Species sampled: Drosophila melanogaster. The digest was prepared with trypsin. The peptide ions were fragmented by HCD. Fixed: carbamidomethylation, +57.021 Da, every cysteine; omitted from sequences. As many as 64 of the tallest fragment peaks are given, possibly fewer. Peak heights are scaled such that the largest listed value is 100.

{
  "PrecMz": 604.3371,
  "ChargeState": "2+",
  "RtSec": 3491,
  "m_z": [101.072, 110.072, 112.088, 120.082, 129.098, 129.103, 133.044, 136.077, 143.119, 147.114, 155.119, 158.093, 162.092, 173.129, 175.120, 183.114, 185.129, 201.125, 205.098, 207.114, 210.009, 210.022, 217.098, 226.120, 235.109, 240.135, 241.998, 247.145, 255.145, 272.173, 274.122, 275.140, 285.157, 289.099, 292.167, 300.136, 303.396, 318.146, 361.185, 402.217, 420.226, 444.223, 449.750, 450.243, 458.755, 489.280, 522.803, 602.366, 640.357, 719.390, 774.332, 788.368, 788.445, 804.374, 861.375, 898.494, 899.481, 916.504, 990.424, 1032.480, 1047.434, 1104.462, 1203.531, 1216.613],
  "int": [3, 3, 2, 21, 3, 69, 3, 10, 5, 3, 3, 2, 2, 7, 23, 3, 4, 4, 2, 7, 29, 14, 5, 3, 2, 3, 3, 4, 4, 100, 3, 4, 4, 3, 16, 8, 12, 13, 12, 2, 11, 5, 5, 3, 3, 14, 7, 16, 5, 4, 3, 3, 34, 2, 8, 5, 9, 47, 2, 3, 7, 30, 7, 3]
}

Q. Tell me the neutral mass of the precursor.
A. 1206.660 Da, i.e. (m/z − 1.00728) × 2.

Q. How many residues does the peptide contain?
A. Residue count: 9.

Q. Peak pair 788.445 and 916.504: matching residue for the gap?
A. Difference 128.059, in line with glutamine (Q) (residue mass 128.059).

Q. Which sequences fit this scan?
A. YKQWLKGER
Assignment confidence: confident, 99%
Could also be: -

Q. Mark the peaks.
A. 101.072: immonium Q; 112.088: immonium R-17; 136.077: immonium Y; 158.093: y1-17; 175.120: y1; 275.140: b2-17; 292.167: b2; 361.185: y3; 402.217: b3-18; 420.226: b3; 449.750: y7-18^2+; 450.243: y7-17^2+; 458.755: y7^2+; 489.280: y4; 522.803: y8^2+; 602.366: y5; 719.390: b5; 788.445: y6; 898.494: y7-18; 899.481: y7-17; 916.504: y7

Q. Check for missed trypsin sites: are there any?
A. Cleavage was missed after K2 and K6, for a total of 2.